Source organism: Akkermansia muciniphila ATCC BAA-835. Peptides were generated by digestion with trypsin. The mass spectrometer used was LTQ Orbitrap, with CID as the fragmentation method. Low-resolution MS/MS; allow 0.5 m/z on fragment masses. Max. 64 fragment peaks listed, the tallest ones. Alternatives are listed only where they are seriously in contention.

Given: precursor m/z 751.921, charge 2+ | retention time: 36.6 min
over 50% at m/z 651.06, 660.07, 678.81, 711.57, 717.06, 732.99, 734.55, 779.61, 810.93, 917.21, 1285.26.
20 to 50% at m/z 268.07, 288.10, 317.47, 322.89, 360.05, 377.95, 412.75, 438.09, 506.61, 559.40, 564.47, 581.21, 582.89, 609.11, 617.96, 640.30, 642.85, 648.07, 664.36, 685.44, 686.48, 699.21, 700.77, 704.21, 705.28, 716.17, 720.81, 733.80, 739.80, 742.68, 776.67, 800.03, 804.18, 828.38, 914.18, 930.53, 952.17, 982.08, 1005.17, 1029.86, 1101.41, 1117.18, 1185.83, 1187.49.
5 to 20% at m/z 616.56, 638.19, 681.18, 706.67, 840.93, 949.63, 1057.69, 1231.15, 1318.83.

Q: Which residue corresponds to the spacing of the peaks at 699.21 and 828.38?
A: The residue matching the gap of 129.17 is glutamate (E), residue mass 129.04.

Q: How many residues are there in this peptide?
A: 14 residues in total.

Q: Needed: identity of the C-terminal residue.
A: It is lysine (K).

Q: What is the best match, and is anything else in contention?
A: LASNSLLEC(+57.02)VVVAK (98%)

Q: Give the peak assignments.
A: 917.21 [y8] | 1285.26 [b12] | 804.18 [y7] | 559.40 [y10++] | 742.68 [prec-H2O++] | 699.21 [b7] | 1117.18 [y10] | 828.38 [b8] | 681.18 [b7-H2O]